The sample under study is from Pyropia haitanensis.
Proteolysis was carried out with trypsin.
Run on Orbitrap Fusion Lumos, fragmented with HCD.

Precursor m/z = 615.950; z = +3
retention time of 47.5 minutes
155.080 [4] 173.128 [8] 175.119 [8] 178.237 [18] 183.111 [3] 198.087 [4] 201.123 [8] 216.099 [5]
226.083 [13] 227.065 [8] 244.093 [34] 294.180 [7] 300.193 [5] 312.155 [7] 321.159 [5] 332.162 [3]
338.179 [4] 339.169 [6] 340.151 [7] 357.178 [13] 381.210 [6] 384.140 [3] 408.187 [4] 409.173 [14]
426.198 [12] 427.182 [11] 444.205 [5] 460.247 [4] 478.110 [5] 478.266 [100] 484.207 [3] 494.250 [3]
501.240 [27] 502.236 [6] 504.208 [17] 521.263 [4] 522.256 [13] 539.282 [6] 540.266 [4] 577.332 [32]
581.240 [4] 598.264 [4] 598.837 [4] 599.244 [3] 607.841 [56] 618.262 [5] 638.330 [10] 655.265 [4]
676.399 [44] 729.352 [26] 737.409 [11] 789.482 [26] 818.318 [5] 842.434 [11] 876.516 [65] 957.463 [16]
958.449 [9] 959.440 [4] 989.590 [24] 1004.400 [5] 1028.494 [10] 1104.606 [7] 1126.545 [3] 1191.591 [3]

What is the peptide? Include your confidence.
AAEDNPGYADLIDYYR
How sure: high

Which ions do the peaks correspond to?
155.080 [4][unknown] 173.128 [8][unknown] 175.119 [8][y1+] 178.237 [18][unknown] 183.111 [3][unknown] 198.087 [4][unknown] 201.123 [8][unknown] 216.099 [5][unknown]
226.083 [13][unknown] 227.065 [8][unknown] 244.093 [34][unknown] 294.180 [7][unknown] 300.193 [5][unknown] 312.155 [7][unknown] 321.159 [5][y2-NH3+] 332.162 [3][unknown]
338.179 [4][y2+] 339.169 [6][unknown] 340.151 [7][unknown] 357.178 [13][unknown] 381.210 [6][unknown] 384.140 [3][unknown] 408.187 [4][unknown] 409.173 [14][unknown]
426.198 [12][unknown] 427.182 [11][unknown] 444.205 [5][unknown] 460.247 [4][unknown] 478.110 [5][unknown] 478.266 [100][unknown] 484.207 [3][y3-NH3+] 494.250 [3][unknown]
501.240 [27][y3+] 502.236 [6][unknown] 504.208 [17][unknown] 521.263 [4][unknown] 522.256 [13][unknown] 539.282 [6][unknown] 540.266 [4][unknown] 577.332 [32][unknown]
581.240 [4][unknown] 598.264 [4][y4-H2O+] 598.837 [4][unknown] 599.244 [3][y4-NH3+] 607.841 [56][unknown] 618.262 [5][unknown] 638.330 [10][unknown] 655.265 [4][b7+]
676.399 [44][unknown] 729.352 [26][y5+] 737.409 [11][unknown] 789.482 [26][unknown] 818.318 [5][b8+] 842.434 [11][y6+] 876.516 [65][unknown] 957.463 [16][y7+]
958.449 [9][unknown] 959.440 [4][unknown] 989.590 [24][unknown] 1004.400 [5][b10+] 1028.494 [10][y8+] 1104.606 [7][unknown] 1126.545 [3][unknown] 1191.591 [3][unknown]
Likely co-fragmented peptide: QDISIVVPSFK, 2+, precursor 616.85. Ions: b2+ 244.093, y2+ 294.180, y3+ 381.210, b4+ 444.205, y4+ 478.266, y5+ 577.332, y6+ 676.399, y7+ 789.482, y8+ 876.516, y9+ 989.590